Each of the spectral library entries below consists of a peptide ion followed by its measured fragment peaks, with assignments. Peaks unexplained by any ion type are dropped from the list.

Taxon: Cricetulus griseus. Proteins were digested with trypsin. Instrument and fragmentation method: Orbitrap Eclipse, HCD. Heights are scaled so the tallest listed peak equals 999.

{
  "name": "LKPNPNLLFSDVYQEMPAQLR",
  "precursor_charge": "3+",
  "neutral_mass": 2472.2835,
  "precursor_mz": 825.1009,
  "peak_list": [[175.119, 132, "y1"], [200.140, 84, "NL-CO internal"], [212.103, 115, "PN internal"], [228.134, 125, "NL internal"], [242.185, 152, "b2"], [258.108, 69, "QE internal"], [261.159, 55, "LF internal"], [288.204, 67, "y2"], [292.129, 144, "YQ internal"], [292.678, 110, "y5++"], [350.134, 66, "FSD internal"], [421.174, 56, "YQE internal"], [477.745, 88, "y8-H2O++"], [536.285, 85, "PNPNL internal"], [559.772, 61, "y9-NH3++"], [584.351, 999, "y5"], [620.337, 145, "b11++"], [649.369, 74, "PNPNLL internal"], [715.392, 522, "y6"], [777.464, 101, "b7"], [844.429, 672, "y7"], [871.437, 50, "b15-NH3++"], [890.548, 183, "b8"], [955.459, 151, "y8-NH3"], [972.487, 397, "y8"], [1135.563, 467, "y9"], [1239.661, 342, "b11"], [1338.742, 202, "b12"]]
}
Assignment confidence: 99%